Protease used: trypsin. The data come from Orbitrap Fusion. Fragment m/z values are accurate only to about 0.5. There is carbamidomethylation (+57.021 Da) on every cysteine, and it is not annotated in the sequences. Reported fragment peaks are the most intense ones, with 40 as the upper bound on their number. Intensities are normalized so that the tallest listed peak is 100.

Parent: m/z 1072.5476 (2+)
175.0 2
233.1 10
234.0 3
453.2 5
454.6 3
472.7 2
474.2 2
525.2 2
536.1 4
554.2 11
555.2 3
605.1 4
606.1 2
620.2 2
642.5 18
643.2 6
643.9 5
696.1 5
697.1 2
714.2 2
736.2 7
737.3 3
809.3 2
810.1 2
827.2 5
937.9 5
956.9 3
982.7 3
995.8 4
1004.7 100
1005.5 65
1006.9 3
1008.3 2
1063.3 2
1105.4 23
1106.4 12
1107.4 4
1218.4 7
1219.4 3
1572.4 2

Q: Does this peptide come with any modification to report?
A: Yes, list cyclisation to pyroglutamate on the N-terminus.

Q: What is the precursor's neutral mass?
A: 2143.081 Da, where the mass equals 2 times (m/z − 1.00728).

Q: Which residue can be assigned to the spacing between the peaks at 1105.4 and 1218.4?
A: Gap: 113.0 | Match: leucine or isoleucine (L/I) | Residue mass: 113.1

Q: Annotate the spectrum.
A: 175.0 [y1+], 620.2 [y5+], 1105.4 [y10+], 1218.4 [y11+], 453.2 [b4+], 554.2 [b5+], 714.2 [b6+], 827.2 [b7+], 474.2 [y4-H2O+], 536.1 [b5-H2O+], 696.1 [b6-H2O+], 809.3 [b7-H2O+], 555.2 [b5+ 13C], 1106.4 [y10+ 13C], 1219.4 [y11+ 13C]

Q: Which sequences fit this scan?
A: [Gln->pyro-Glu]-QLDLTCLVLPAGMEQGFLR
Conf.: 99%